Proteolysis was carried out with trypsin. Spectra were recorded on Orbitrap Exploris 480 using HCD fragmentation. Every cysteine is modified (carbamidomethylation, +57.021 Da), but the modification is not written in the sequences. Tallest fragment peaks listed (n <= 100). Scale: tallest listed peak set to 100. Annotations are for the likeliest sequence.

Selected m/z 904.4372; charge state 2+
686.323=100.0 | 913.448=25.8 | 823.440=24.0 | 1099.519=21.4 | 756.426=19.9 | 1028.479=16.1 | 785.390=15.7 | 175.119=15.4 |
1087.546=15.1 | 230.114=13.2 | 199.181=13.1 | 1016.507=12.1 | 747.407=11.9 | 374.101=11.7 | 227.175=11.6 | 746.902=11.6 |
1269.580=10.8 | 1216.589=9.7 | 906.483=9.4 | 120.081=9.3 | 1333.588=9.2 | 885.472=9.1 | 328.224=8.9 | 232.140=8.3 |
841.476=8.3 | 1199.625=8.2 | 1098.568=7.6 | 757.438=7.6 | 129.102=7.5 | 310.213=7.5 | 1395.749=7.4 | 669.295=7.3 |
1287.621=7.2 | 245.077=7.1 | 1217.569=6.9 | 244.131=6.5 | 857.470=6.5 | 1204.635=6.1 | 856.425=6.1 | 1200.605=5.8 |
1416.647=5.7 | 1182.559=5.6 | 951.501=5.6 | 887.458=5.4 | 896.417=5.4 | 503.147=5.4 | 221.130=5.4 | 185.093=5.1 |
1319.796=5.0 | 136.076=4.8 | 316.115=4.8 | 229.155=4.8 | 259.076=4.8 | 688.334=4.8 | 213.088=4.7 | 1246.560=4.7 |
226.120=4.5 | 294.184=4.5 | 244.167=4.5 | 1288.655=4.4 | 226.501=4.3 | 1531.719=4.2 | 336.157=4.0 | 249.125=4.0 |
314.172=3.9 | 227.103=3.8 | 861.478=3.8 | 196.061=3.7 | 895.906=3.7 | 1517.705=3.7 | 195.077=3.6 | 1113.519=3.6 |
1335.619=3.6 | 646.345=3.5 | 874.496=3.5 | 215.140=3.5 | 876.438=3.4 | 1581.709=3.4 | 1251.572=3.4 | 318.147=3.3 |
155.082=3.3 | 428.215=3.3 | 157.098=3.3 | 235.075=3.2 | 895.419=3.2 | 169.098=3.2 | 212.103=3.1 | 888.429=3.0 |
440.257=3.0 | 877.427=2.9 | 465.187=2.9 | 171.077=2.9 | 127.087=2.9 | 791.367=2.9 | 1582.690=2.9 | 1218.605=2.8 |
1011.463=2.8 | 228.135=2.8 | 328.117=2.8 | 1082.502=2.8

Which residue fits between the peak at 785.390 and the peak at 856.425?
The residue matching the gap of 71.035 is alanine (A), residue mass 71.037.

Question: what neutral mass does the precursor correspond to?
Taking the proton mass 1.00728 off the m/z and then multiplying by 2 gives 1806.860 Da.

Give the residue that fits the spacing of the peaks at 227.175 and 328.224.
They sit 101.049 apart, and that matches threonine (T) (residue mass 101.048).

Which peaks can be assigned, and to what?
{"175.12": "y1 +R", "232.14": "y2 +G", "686.32": "y6", "785.39": "y7 +V", "856.43": "y8 +A", "913.45": "y9 +G", "1028.48": "y10 +D", "1099.52": "y11 +A", "1246.56": "y12 +M(+15.99)", "1333.59": "y13 +S", "1581.71": "y15 +TF", "791.37": "y15^2+", "227.18": "b2 +LL", "328.22": "b3 +T", "895.42": "b8", "669.30": "y6-NH3", "896.42": "y9-NH3", "1011.46": "y10-NH3", "1082.50": "y11-NH3", "1182.56": "y12-CH4SO", "1269.58": "y13-CH4SO", "1416.65": "y14-CH4SO", "1517.71": "y15-CH4SO", "310.21": "b3-H2O", "877.43": "b8-H2O", "199.18": "a2", "895.91": "p-NH3^2+", "212.10": "int. PN", "215.14": "int. LT", "221.13": "int. TF-CO", "228.14": "int. GAV", "235.08": "int. SM(+15.99)", "249.13": "int. TF", "318.15": "int. TFS-H2O", "336.16": "int. TFS", "120.08": "imm. F"}

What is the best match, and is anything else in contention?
{"LLTFSM(+15.99)ADGAVPNNEGR": 0.99}

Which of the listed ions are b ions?
b2, b3 and b8.

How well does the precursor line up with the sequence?
m/z calculated: 904.4358. Resulting error: +1.5 ppm.

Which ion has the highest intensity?
The ion y6 accounts for m/z 686.323: the last 6 residues (PNNEGR), charge 1+.

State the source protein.
Alanine--tRNA ligase (ALA1, A0ABP0ANR3, Sporothrix eucalyptigena), residues 306 to 322 (other genes whose proteins hold it: 1).